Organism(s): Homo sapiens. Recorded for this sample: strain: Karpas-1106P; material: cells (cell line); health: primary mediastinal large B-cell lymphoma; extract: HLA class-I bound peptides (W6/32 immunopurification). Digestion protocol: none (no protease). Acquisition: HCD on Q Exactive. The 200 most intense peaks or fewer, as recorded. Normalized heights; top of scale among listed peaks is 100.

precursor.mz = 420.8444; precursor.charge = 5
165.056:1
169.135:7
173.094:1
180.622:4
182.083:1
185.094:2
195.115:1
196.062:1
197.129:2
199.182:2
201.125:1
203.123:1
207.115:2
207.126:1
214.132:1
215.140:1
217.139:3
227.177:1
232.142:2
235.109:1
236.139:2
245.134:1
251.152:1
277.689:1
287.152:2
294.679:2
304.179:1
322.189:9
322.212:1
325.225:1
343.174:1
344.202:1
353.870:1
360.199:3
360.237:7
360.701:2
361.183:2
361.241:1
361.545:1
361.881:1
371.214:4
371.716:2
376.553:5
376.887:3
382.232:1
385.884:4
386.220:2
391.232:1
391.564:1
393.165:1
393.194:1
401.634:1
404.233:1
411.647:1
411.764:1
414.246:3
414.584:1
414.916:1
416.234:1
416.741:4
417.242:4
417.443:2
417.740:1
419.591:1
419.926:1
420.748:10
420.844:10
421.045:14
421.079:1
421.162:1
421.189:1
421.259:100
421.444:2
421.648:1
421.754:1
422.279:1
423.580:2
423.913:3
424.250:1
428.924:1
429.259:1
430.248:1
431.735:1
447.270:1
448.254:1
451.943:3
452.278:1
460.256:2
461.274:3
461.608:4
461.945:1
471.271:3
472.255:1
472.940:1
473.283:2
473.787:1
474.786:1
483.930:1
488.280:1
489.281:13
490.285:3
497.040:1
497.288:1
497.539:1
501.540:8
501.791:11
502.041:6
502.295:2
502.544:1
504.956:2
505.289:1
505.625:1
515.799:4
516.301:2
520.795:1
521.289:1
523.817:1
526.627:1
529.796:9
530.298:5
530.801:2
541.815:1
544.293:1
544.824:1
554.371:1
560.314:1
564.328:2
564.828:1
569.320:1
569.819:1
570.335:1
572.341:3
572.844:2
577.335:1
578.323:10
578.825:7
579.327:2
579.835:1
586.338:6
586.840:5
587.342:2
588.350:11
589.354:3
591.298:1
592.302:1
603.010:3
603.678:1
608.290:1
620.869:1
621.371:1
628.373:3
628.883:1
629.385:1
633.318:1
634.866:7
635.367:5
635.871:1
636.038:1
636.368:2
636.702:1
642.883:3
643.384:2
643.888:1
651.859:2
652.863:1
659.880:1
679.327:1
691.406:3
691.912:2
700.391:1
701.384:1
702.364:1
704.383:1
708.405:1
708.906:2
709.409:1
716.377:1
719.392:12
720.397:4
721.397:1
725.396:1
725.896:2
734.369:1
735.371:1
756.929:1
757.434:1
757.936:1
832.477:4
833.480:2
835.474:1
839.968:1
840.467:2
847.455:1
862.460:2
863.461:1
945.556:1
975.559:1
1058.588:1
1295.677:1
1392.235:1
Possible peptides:
- PPVKTKFGYHIIMVEGRK, probability 99%
Monoisotopic mass: 2099.1714 Da | Mass error: +6.8 ppm | Bond coverage: 13 of 17 | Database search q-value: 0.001 | Protein match: Peptidyl-prolyl cis-trans isomerase NIMA-interacting 4 (PIN4, Q9Y237) | Position in protein: 114-131 | Organism: Homo sapiens
What each peak is: 421.045 (precursor^5+i), 489.281 (y(4)), 719.392 (y(6)), 588.350 (y(5)), 578.323 (b(10)^2), 420.844 (precursor^5), 360.237 (y(3)), 634.866 (b(11)^2), 169.135 (internal-PV-CO), 578.825 (b(10)^2+i), 635.367 (b(11)^2+i), 416.741 (y(7)^2), 832.477 (y(7)), 180.622 (y(3)^2), 720.397 (y(6)+i), 417.242 (y(7)^2+i), 461.608 (b(12)^3+i), 385.884 (b(10)^3), 360.199 (y(6)^2), 490.285 (y(4)+i), 589.354 (y(5)+i), 691.406 (b(12)^2), 217.139 (internal-IM-CO), 603.010 (y(15)^3), 461.274 (b(12)^3), 423.913 (b(11)^3+i), 471.271 (y(4)-H2O), 423.580 (b(11)^3), 197.129 (internal-PV), 294.679 (y(5)^2), 199.182 (internal-II-CO), 579.327 (b(10)^2+2i), 417.443 (precursor-NH3^5), 691.912 (b(12)^2+i), 725.896 (y(12)^2+i), 236.139 (y(4)-H2O^2), 833.480 (y(7)+i), 840.467 (y(14)^2+i), 386.220 (b(10)^3+i), 651.859 (y(11)^2), 504.956 (b(13)^3), 473.283 (y(8)^2), 360.701 (y(6)^2+i), 756.929 (b(13)^2), 635.871 (b(11)^2+2i), 325.225 (internal-PVK), 725.396 (y(12)^2), 391.232 (b(7)-NH3^2), 839.968 (y(14)^2), 245.134 (internal-IM), 757.434 (b(13)^2+i), 227.177 (internal-II), 721.397 (y(6)+2i), 541.815 (y(9)^2), 554.371 (internal-PVKTK), 757.936 (b(13)^2+2i), 344.202 (internal-IMV), 424.250 (b(11)^3+2i), 505.289 (b(13)^3+i), 361.545 (y(9)^3), 701.384 (y(6)-H2O), 361.241 (y(3)+i), 461.945 (b(12)^3+2i), 505.625 (b(13)^3+2i), 417.740 (y(7)^2+2i), 473.787 (y(8)^2+i), 636.038 (y(16)^3), 251.152 (internal-HI), 945.556 (y(8)), 560.314 (y(14)^3), 361.881 (y(9)^3+i), 214.132 (internal-GR), 569.819 (b(10)-H2O^2+i), 570.335 (y(5)-H2O), 483.930 (y(12)^3), 569.320 (b(10)-H2O^2), 526.627 (y(13)^3), 702.364 (y(6)-NH3), 195.115 (b(2)), 472.255 (y(4)-NH3), 343.174 (internal-EGR)